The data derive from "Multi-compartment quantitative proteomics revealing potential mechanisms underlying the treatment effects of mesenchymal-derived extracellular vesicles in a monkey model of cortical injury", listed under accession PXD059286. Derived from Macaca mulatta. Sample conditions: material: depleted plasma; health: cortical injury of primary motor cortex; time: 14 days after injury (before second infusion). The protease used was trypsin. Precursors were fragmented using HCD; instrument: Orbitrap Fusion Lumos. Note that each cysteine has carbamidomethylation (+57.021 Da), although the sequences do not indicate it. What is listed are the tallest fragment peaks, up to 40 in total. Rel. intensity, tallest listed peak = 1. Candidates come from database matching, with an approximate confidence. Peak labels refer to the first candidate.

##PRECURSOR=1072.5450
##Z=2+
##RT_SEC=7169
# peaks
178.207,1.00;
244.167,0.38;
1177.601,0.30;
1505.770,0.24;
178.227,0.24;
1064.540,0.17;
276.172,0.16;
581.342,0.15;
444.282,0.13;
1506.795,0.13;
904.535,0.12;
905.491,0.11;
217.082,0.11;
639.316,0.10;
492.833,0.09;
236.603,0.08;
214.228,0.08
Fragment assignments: 244.167 y2; 444.282 y4; 581.342 y5; 1177.601 y10; 1505.770 y13; 276.172 b2; 639.316 b5; 217.082 int(SE)
Proposed peptide: FKSEFSQLSNFFTHSLPK
Assignment confidence: fairly confident, 90%
Close rivals: none found
Chemical formula: C101H146N24O28
Intensity explained: 44%
Bond coverage: 6 of 17
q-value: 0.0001
Source protein: Histidine-rich glycoprotein (HRG, F6ZZL9)
Protein positions: 508-525
Order not shown by the fragments: F1-K2, S3-F5, S6-L8, S9-T13, S15-L16, P17-K18